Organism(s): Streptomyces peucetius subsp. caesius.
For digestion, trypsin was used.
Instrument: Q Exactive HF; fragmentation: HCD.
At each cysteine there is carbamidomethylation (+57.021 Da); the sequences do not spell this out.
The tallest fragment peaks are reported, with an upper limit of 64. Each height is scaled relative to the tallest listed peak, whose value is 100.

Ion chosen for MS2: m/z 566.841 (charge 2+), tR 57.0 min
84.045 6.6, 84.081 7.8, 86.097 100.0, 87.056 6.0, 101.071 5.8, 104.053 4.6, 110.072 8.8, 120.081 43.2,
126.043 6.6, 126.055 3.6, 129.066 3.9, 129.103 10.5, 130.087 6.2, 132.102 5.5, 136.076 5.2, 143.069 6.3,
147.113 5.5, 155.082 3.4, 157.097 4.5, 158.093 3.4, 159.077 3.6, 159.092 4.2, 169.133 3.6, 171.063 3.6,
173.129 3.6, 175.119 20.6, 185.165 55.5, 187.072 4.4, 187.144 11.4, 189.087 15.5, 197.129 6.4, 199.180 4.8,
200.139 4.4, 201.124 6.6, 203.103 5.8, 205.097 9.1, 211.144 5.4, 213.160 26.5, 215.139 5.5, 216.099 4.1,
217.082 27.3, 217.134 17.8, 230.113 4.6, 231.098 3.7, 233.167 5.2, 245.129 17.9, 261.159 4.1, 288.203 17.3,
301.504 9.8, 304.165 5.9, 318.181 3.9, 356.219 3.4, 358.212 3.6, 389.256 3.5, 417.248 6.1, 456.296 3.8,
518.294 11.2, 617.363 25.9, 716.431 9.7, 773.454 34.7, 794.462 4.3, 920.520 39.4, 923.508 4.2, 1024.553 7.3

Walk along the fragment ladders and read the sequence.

The uncharged mass of the precursor at m/z 566.841 (2+) is 1131.667 Da.

y ions: C-terminus first, starting mass water plus a proton (19.018):
y1 175.119: +156.101 = R
y2 288.203: +113.084 = L/I
y4 518.294: +230.091 = possibly E + T, or M + V
y5 617.363: +99.069 = V
y 773.454: +156.091 = possibly R, or G + V
y 920.520: +147.066 = F
Delta (MH+ - last y): 212.15 = possibly L/I + V

b ladder as read from the N-terminus, with a proton (1.007) as the base:
b2 213.160: +212.153 = possibly L/I + V
b4 417.248: +204.088 = possibly F + G
b 716.431: +299.183 = possibly L/I + W
Subtracting water and the last b ion from MH+: 398.23 = a gap, left open

The complement of y 773.454 lies 57.02 from b 417.248: G
The complement of y 617.363 lies 99.07 from b 417.248: V
The complement of y 518.294 lies 101.04 from b 716.431: T
The complement of y 288.203 lies 129.05 from b 716.431: E

So far the sequence reads (212.153 Da)FGVVTELR, with masses in place of the unread parts. L is written for L/I.

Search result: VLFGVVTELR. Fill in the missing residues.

VL weighs 212.152, for the gap of 212.153.
The whole peptide comes to 1131.665 Da, against 1131.667 measured.

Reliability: secure
Marked peaks:
Imm-E-H2O 84.05
Imm-L/I 86.10
Imm-F 120.08
int GV-CO 129.10
int GV 157.10
y1-NH3 158.09
int VT-CO 173.13
y1 175.12
a2 185.17
int VT 201.12
int TE-CO 203.10
int FG 205.10
b2 213.16
int TE 231.10
int LF-CO 233.17
int LF 261.16
y2 288.20
int FGV 304.17
int LFG 318.18
a4 389.26
b4 417.25
y4 518.29
y5 617.36
b7 716.43
y7 773.45
y8 920.52